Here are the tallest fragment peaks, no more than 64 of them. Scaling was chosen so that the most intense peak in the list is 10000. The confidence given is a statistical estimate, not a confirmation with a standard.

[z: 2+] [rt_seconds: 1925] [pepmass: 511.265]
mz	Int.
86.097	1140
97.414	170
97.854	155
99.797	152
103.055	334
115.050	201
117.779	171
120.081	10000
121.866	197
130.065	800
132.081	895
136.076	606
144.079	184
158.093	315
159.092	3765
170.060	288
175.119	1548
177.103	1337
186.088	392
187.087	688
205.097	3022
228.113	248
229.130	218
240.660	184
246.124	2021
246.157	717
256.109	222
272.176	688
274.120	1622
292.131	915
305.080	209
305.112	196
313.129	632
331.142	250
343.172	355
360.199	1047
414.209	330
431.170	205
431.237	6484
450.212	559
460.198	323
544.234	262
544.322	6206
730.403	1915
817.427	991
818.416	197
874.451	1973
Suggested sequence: FGSWIANAR
Probability: 99%
Mods: none
Elemental formula: C47H68N14O12
Monoisotopic mass: 1020.5141 Da
Explained intensity: 83%
Bond coverage: 8 of 8
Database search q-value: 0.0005
Source protein: Isoleucine--tRNA ligase, cytoplasmic (SMACR_07812, A0A8S8ZH26)
Protein positions: 441-449
Neutral mass: 1020.515 Da
Order taken from the database: none
Explained peaks: 120.081 is Imm-F; 431.237 is y4; 544.322 is y5; 159.092 is Imm-W; 205.097 is b2; 874.451 is y8; 730.403 is y6; 274.120 is b3-H2O; 175.119 is y1; 177.103 is a2; 86.097 is Imm-L/I; 360.199 is y3; 817.427 is y7; 292.131 is b3; 246.157 is y2; 187.087 is b2-H2O; 313.129 is int GSW-H2O; 186.088 is int AN; 343.172 is y3-NH3; 414.209 is y4-NH3; 460.198 is b4-H2O; 158.093 is y1-NH3; 331.142 is int GSW; 229.130 is y2-NH3

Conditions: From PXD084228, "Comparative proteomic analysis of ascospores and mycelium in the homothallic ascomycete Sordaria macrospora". Derived from Sordaria macrospora. The sample: genotype: wild type; medium: SWG medium. Enzyme used for proteolysis: trypsin. Note that the data were acquired on Q Exactive HF with HCD fragmentation.